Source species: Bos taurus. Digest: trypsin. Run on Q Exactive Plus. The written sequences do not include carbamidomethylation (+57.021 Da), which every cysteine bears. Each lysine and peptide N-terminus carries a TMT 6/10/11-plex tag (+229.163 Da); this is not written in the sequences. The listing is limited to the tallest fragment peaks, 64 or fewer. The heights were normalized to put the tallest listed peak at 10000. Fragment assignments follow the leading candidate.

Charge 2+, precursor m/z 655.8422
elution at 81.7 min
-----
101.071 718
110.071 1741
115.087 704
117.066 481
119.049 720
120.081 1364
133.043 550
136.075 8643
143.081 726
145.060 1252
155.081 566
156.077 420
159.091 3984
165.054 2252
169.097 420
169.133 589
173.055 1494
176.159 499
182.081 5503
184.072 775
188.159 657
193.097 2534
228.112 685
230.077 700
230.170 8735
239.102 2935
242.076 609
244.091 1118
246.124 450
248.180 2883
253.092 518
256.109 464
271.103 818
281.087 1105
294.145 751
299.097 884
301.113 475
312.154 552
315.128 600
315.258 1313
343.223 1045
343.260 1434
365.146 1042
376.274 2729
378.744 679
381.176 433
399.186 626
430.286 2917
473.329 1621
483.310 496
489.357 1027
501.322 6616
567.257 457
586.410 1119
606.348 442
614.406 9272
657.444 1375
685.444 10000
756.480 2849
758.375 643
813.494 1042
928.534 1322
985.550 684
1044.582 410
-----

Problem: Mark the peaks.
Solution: y1 +Y at 182.081; y2 +G at 239.102; b2 +LS at 430.286; b3 +A at 501.322; b4 +L at 614.406; b5 +A at 685.444; b6 +A at 756.480; b7 +G at 813.494; b8 +D at 928.534; b9 +G at 985.550; y4-H2O at 365.146; b3-H2O at 483.310; a1 at 315.258; a3 at 473.329; a4 at 586.410; a5 at 657.444; int. AA-CO at 115.087; int. GS-CO at 117.066; int. AA at 143.081; int. GS at 145.060; int. GD at 173.055; int. GDG at 230.077; int. AGD at 244.091; int. AGDG at 301.113; int. AAGD at 315.128; Y immonium at 136.075; intact tag at 230.170

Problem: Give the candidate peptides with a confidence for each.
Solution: LSALAAGDGSGY
Certainty: 99%

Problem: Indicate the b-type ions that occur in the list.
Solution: b2, b3, b4, b5, b6, b7, b8 and b9.